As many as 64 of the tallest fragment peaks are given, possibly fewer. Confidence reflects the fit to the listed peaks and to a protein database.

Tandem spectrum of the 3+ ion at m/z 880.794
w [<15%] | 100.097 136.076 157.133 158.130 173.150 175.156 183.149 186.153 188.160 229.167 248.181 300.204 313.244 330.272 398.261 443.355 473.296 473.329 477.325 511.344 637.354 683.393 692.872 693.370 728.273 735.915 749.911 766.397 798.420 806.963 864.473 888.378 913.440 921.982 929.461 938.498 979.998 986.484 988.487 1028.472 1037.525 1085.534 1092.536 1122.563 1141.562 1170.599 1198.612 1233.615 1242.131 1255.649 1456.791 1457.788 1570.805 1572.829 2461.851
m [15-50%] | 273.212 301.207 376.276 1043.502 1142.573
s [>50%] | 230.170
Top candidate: [+229.1629]-APLGDDDDK[+229.1629]IVGGYEC[+57.0215]TK[+229.1629], confident
PTMs: a TMT 6/10/11-plex tag on the N-terminus, a TMT 6/10/11-plex tag on K9, carbamidomethylation on C16 and a TMT 6/10/11-plex tag on K18
Chemical formula: C106[13C]12H189N24[15N]3O38S
Calculated monoisotopic mass: 2639.3721 Da
Share of listed intensity explained: 77%
Protein: trypsin (prss1, Q561Z7)
Taxon: Danio rerio
Measured neutral mass: 2639.360 Da
Peptide ends: one end was not made by the enzyme
Labelled peaks: immonium Y = 136.08, whole tag = 230.17, a1 = 273.21, b1 = 301.21, y1 = 376.28, b2 = 398.26, internal DK[+229.1629] = 473.30, y2 = 477.33, b3 = 511.34, y3 = 637.35, b5 = 683.39, b9(2+) = 693.37, b10(2+) = 749.91, y4 = 766.40, b6 = 798.42, y10(2+) = 806.96, y11(2+) = 864.47, b7 = 913.44, y12(2+) = 921.98, y5 = 929.46, y6 = 986.48, b8 = 1028.47, y7 = 1043.50, y8 = 1142.57, y17(2+) = 1170.60, y9 = 1255.65

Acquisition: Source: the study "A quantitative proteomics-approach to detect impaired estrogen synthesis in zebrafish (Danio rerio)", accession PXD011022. The sample analysed here came from Danio rerio. Sample conditions: material: testis; time: 21 days exposure. Protease: trypsin. Which instrument? Q Exactive.